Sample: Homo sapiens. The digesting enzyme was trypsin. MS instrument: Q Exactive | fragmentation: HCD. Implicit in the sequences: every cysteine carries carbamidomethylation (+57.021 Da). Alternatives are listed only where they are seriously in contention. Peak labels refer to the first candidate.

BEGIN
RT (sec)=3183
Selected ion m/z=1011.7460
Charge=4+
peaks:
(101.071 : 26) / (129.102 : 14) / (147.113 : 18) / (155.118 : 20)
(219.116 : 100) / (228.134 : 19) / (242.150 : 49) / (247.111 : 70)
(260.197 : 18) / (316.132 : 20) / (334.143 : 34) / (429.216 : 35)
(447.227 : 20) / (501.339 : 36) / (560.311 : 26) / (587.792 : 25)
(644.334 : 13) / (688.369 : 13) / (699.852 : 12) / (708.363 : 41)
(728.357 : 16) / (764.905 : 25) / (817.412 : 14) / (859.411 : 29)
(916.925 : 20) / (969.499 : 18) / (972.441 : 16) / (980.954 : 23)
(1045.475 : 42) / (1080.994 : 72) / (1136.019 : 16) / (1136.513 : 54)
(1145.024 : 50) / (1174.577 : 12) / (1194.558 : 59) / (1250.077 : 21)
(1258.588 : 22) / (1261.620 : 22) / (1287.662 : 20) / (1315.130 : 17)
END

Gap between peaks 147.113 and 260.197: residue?
Delta = 113.084; match: leucine or isoleucine (L/I) (residue mass 113.084).

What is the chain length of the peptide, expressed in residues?
Peptide length = 34 residues.

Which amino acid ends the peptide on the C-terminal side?
It is lysine (K).

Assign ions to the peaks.
147.113	y1
260.197	y2
501.339	y4
1261.620	y10
859.411	y14++
916.925	y15++
980.954	y16++
1045.475	y17++
1080.994	y18++
1145.024	y19++
1194.558	y20++
1258.588	y21++
1315.130	y22++
247.111	b2
334.143	b3
447.227	b4
560.311	b5
688.369	b6
817.412	b7
1174.577	b10
587.792	b10++
1287.662	b11
644.334	b11++
708.363	b12++
764.905	b13++
129.102	y1-H2O
972.441	y16-NH3++
1136.019	y19-H2O++
1136.513	y19-NH3++
1250.077	y21-NH3++
316.132	b3-H2O
429.216	b4-H2O
699.852	b12-NH3++
969.499	b17-NH3++
219.116	a2
228.134	internal QV
242.150	internal LQ
101.071	imm. Q

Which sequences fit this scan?
M[Oxidation]VSLLQEKNDLQLQVQAEQDNLNDAEERCDQLIK, secure

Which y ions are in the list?
y1, y2, y4, y10, y14, y15, y16, y17, y18, y19, y20, y21 and y22.

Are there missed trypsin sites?
Uncut after K8 and R28; total 2.